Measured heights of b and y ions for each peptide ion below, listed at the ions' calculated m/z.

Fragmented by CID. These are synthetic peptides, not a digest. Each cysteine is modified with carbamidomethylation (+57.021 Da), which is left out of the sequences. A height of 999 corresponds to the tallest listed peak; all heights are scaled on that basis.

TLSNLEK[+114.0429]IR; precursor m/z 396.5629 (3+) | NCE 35
<pre>
175.119=20 y1
215.139=120 b2
265.674=20 y3 2+
288.203=50 y2
330.195=20 y4 2+
386.737=40 y5 2+
416.214=20 b4
443.759=20 y6 2+
487.275=999 y7 2+
529.298=30 b5
530.341=90 y3
543.817=30 y8 2+
659.383=40 y4
772.468=20 y5
</pre>

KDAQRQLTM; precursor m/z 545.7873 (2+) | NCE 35
<pre>
244.129=105 b2
251.106=186 y2
300.167=23 b5 2+
315.166=35 b3
364.190=58 y3
420.738=430 b7 2+
424.226=23 y7 2+
443.225=23 b4
471.262=999 b8 2+
481.740=70 y8 2+
492.249=58 y4
599.326=105 b5
648.350=151 y5
727.385=93 b6
776.408=93 y6
840.469=244 b7
847.445=476 y7
941.516=23 b8
962.472=662 y8
</pre>

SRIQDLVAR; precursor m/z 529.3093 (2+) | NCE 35
<pre>
175.119=90 y1
229.658=50 y4 2+
244.140=50 b2
246.156=30 y2
345.224=40 y3
357.224=30 b3
407.743=30 y7 2+
458.309=999 y4
485.283=50 b4
573.336=110 y5
600.310=949 b5
701.394=120 y6
713.394=90 b6
812.462=150 b7
814.478=210 y7
883.500=150 b8
</pre>

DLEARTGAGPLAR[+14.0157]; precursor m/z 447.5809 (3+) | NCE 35
<pre>
189.135=20 y1
229.118=210 b2
235.658=80 y4 2+
260.172=20 y2
264.169=70 y5 2+
299.687=30 y6 2+
343.677=10 b6 2+
358.161=70 b3
372.188=30 b7 2+
373.256=40 y3
378.722=10 y8 2+
407.706=70 b8 2+
429.198=150 b4
436.217=130 b9 2+
456.772=40 y9 2+
470.309=90 y4
484.743=10 b10 2+
492.291=390 y10 2+
527.330=180 y5
541.285=20 b11 2+
556.812=999 y11 2+
576.804=20 b12 2+
585.299=150 b5
598.367=40 y6
814.405=20 b8
871.427=10 b9
</pre>

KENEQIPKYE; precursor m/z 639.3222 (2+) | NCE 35
<pre>
258.145=20 b2
311.124=210 y2
325.181=10 y5 2+
371.690=40 b6 2+
372.188=50 b3
389.211=90 y6 2+
439.219=70 y3
484.264=50 b8 2+
501.230=70 b4
510.753=40 y8 2+
536.271=969 y4
565.796=669 b9 2+
575.275=120 y9 2+
629.289=100 b5
649.356=60 y5
742.373=999 b6
777.414=50 y6
839.426=60 b7
906.457=30 y7
967.521=360 b8
1020.500=80 y8
1130.584=20 b9
1149.542=130 y9
</pre>

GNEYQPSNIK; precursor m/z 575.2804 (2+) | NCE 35
<pre>
172.072=20 b2
260.197=20 y2
301.114=70 b3
374.240=20 y3
461.272=20 y4
464.178=120 b4
489.748=30 y8 2+
558.325=999 y5
592.236=230 b5
686.383=230 y6
776.321=10 b7
849.446=190 y7
890.364=30 b8
978.489=50 y8
1003.448=30 b9
</pre>

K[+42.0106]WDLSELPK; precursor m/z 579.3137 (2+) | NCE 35
<pre>
244.166=210 y2
357.250=340 y3
472.219=200 b3
486.292=40 y4
573.324=140 y5
585.303=30 b4
672.335=20 b5
686.408=170 y6
801.435=999 y7
914.462=150 b7
987.515=100 y8
1011.515=10 b8
</pre>

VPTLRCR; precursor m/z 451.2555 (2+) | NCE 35
<pre>
175.119=70 y1
197.128=50 b2
298.176=20 b3
302.671=60 y4 2+
335.150=140 y2
353.195=110 y5 2+
401.721=999 y6 2+
411.260=50 b4
491.251=30 y3
567.361=50 b5
604.335=60 y4
705.382=80 y5
727.392=50 b6
802.435=30 y6
</pre>

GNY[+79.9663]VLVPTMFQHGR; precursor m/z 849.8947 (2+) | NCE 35
<pre>
415.101=40 b3
497.258=30 y4
514.170=40 b4
627.254=90 b5
642.848=10 y11 2+
644.326=30 y5
726.322=310 b6
734.328=30 b12 2+
764.363=20 y12 2+
775.367=20 y6
821.384=90 y13 2+
823.375=30 b7
876.414=20 y7
973.467=999 y8
1055.463=20 b9
1072.536=120 y9
1185.620=60 y10
1284.688=10 y11
1330.590=10 b11
1467.649=10 b12
</pre>

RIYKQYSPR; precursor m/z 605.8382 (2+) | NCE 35
<pre>
175.119=192 y1
270.192=230 b2
272.172=807 y2
281.179=77 b4 2+
325.666=77 y5 2+
359.204=653 y3
389.714=192 y6 2+
426.740=77 b6 2+
433.256=538 b3
470.256=192 b7 2+
471.246=192 y7 2+
522.267=960 y4
527.788=922 y8 2+
561.351=999 b4
</pre>

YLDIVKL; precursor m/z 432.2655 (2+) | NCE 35
<pre>
132.102=30 y1
260.197=70 y2
277.155=360 b2
359.265=80 y3
366.718=50 b6 2+
392.182=90 b3
472.349=80 y4
505.266=50 b4
587.376=999 y5
604.334=130 b5
700.460=50 y6
732.429=90 b6
</pre>

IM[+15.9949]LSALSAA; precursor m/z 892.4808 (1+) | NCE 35
<pre>
374.211=30 b3
461.243=30 b4
519.277=40 y6
532.280=160 b5
632.361=90 y7
645.364=370 b6
732.396=200 b7
779.397=140 y8
803.433=999 b8
</pre>

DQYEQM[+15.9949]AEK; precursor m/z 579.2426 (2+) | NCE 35
<pre>
244.093=410 b2
276.155=40 y2
347.193=80 y3
407.156=120 b3
457.700=70 y7 2+
494.228=80 y4
521.729=40 y8 2+
536.199=110 b4
622.286=220 y5
664.257=30 b5
751.329=390 y6
811.293=40 b6
882.330=40 b7
914.392=999 y7
1011.372=150 b8
</pre>

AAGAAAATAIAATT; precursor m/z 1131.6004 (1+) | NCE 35
<pre>
413.214=20 b6
484.251=20 b7
585.299=80 b8
656.336=150 b9
719.393=20 y8
769.420=589 b10
840.457=679 b11
911.495=939 b12
989.526=20 y12
1012.542=999 b13
</pre>